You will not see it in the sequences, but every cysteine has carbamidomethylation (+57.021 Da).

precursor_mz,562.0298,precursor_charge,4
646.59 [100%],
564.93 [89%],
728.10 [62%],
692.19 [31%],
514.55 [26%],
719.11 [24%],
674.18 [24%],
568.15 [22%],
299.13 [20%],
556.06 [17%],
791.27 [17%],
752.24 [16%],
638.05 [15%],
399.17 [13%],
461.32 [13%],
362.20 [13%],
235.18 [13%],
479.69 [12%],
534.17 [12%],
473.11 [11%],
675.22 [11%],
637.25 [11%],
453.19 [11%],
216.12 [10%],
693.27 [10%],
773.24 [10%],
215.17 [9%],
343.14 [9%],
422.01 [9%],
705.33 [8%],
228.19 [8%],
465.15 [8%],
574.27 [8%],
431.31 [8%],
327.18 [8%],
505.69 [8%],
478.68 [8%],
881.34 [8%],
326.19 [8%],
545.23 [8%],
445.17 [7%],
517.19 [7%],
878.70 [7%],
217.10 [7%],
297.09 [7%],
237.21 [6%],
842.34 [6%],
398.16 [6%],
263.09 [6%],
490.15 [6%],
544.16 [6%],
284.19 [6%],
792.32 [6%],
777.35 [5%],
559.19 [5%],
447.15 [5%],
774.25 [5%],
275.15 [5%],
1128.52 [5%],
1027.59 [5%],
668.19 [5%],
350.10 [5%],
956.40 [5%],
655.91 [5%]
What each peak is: 228.19 = b2 | 275.15 = y2 | 343.14 = b3 | 362.20 = y3 | 422.01 = y7++ | 431.31 = y11+++ | 461.32 = y4 | 473.11 = b4-NH3 | 478.68 = y8++ | 490.15 = b4 | 514.55 = y9++ | 564.93 = y10++ | 574.27 = y5 | 646.59 = y11++ | 674.18 = b6-H2O | 692.19 = b6 | 693.27 = b6 M+1 | 705.33 = y6 | 728.10 = y12++ | 773.24 = b7-H2O | 777.35 = y13++ | 791.27 = b7 | 792.32 = b7 M+1 | 842.34 = y7 | 878.70 = y15++ | 956.40 = y8 | 1027.59 = y9 | 1128.52 = y10
Candidate: QVDFSDVYYTANHMIVSKK
P(correct): 99%
Alternative assignments: n/a
Elemental formula: C101H153N25O31S | Monoisotopic mass: 2244.0885 Da | Error: +0.7 ppm | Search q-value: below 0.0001 | Protein: Arginine-binding extracellular protein ArtP (artP, P54535) | Taxon: Bacillus subtilis | Observed mass: 2244.090 Da | Order taken from the database: Q1-V2, S5-D6

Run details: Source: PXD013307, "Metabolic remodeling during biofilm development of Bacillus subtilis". The sample analysed here came from Bacillus subtilis subsp. subtilis NCIB 3610 = ATCC 6051 = DSM 10. Recorded for this sample: strain: NCIB 3610; material: pellicle biofilm cells; time: 28 h. Protein cleavage by trypsin. Spectra were acquired by HCD fragmentation. Expect fragment mass errors of up to 0.5 m/z.